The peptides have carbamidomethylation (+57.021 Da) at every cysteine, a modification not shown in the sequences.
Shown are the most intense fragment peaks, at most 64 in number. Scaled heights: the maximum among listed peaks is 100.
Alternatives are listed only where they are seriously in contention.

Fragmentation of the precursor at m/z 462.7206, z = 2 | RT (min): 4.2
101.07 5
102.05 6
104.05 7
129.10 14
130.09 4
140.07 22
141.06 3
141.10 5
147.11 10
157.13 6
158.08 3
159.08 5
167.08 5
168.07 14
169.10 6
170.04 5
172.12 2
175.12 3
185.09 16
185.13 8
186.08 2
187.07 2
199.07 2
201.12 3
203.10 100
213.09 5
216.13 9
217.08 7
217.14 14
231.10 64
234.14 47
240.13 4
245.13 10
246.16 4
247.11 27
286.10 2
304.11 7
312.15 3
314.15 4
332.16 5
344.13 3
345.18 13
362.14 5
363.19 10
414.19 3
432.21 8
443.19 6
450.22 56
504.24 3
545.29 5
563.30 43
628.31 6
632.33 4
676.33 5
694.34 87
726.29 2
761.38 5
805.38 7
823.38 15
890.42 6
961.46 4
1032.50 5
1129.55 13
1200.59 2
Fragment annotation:
y1 +K	147.11
y2 +S	234.14
y3 +E	363.19
y4 +S	450.22
y5 +L	563.30
y6 +M	694.34
y7 +E	823.38
b2 +TE	231.10
b3 +M	362.14
y1-H2O	129.10
y1-NH3	130.09
y2-H2O	216.13
y3-H2O	345.18
y4-H2O	432.21
y5-H2O	545.29
y6-H2O	676.33
y7-H2O	805.38
b2-H2O	213.09
b3-H2O	344.13
a2	203.10
internal SE-H2O	199.07
internal LS	201.12
internal SE	217.08
internal ML-CO	217.14
internal ML	245.13
internal SES-H2O	286.10
internal SES	304.11
internal MLS-H2O	314.15
internal MLS	332.16
imm(E)	102.05
imm(M)	104.05
First choice: TEMLSESK
Conf.: near certain, 99%
Formula: C37H65N9O16S; Mass error: -0.4 ppm; Explained intensity: 73%; Cleavages seen: 7 of 7

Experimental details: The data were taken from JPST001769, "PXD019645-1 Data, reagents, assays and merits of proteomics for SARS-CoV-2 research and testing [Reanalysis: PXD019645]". Enzyme used for proteolysis: trypsin. The instrument in this experiment was Orbitrap Fusion Lumos.